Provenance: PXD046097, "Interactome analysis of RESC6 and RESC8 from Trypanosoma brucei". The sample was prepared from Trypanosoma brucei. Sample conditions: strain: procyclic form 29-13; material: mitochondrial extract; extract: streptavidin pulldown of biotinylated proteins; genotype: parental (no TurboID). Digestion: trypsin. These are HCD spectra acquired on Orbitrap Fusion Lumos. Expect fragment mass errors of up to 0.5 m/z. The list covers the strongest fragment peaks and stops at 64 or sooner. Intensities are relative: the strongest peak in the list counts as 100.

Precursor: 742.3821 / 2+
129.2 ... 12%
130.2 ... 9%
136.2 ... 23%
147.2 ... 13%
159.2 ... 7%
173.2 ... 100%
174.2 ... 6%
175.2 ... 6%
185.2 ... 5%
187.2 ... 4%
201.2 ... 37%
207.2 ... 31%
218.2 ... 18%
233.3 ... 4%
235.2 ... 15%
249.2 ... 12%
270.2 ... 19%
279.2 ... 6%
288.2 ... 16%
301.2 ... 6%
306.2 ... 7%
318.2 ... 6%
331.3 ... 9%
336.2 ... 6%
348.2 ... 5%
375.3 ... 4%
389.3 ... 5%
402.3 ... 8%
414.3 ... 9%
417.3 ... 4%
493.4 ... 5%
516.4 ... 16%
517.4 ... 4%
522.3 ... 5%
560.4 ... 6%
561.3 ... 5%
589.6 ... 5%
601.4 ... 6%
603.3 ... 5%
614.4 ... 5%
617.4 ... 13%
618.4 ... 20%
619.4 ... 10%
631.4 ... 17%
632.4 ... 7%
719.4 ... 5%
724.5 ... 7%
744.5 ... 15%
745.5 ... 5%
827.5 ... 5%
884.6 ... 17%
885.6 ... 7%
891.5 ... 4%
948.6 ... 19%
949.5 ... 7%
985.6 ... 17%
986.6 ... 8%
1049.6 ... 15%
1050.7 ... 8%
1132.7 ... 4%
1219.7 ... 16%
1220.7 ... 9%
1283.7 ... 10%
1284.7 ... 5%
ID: TVSFTGM[+15.9949]IDNAIAK
Confidence: 99%
Modified residues: oxidation on M7
Chemical formula: C64H106N16O22S
Intensity explained: 51%
Neutral mass: 1482.750 Da
Order taken from the database: T1-V2
Peak annotations: 129.2: y1-H2O, 147.2: y1, 173.2: a2, 201.2: b2, 218.2: y2, 270.2: b3-H2O, 288.2: b3, 331.3: y3, 402.3: y4, 417.3: b4-H2O, 516.4: y5, 517.4: y5 M+1, 614.4: y6-NH3, 631.4: y6, 632.4: y6 M+1, 744.5: y7, 745.5: y7 M+1, 891.5: y8, 948.6: y9, 949.5: y9 M+1, 1049.6: y10, 1050.7: y10 M+1, 1283.7: y12, 1284.7: y12 M+1